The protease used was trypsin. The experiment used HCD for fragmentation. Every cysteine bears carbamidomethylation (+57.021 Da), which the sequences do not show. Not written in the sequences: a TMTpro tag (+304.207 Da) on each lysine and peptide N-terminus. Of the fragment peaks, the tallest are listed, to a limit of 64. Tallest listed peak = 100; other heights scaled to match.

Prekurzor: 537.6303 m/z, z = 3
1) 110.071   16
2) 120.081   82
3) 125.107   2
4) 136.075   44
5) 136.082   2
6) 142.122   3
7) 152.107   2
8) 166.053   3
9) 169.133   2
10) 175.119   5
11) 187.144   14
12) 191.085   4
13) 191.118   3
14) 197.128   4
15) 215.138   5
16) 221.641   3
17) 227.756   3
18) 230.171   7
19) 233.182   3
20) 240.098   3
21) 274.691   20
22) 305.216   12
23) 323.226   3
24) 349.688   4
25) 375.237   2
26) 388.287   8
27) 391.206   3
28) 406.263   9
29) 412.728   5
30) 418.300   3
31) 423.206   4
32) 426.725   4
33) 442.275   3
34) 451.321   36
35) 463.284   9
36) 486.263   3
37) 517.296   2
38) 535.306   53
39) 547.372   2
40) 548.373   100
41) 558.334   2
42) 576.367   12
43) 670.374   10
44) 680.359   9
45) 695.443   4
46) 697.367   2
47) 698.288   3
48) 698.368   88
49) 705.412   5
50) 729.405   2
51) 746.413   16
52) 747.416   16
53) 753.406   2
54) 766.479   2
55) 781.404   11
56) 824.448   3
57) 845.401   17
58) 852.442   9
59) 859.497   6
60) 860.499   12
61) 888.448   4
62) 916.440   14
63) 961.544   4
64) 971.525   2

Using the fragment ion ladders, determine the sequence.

For precursor m/z 537.6303 and charge 3+: neutral mass 1609.869 Da.

y ladder (C-terminus first), start = water + proton (19.018):
y1 451.321: +432.303 = K(+304.21)
y2 548.373: +97.052 = P
y3 695.443: +147.070 = F
y4 766.479: +71.036 = A
Last y ion to MH+: 844.40 = unidentified residues

In the b series, reading runs from the N-terminus and begins at a proton (1.007):
b1 406.263: +405.256 = T with the terminal +304.21
b2 535.306: +129.043 = E
b3 698.368: +163.062 = Y
b4 845.401: +147.033 = M(+15.99)
b5 916.440: +71.039 = A
The whole peptide (MH+ - H2O) lies 676.43 above the last b ion, matching unidentified residues

It matches TEYM[Oxidation]AFPK, which is 1609.867 Da by calculation.

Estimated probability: 99%
Annotated peaks: 120.081 immonium F; 136.075 immonium Y; 274.691 y(2)^2; 305.216 cleaved tag; 406.263 b(1); 451.321 y(1); 517.296 b(2)-H2O; 535.306 b(2); 548.373 y(2); 670.374 a(3); 680.359 b(3)-H2O; 695.443 y(3); 698.368 b(3); 766.479 y(4); 781.404 b(4)-CH4SO; 845.401 b(4); 852.442 b(5)-CH4SO; 888.448 a(5); 916.440 b(5)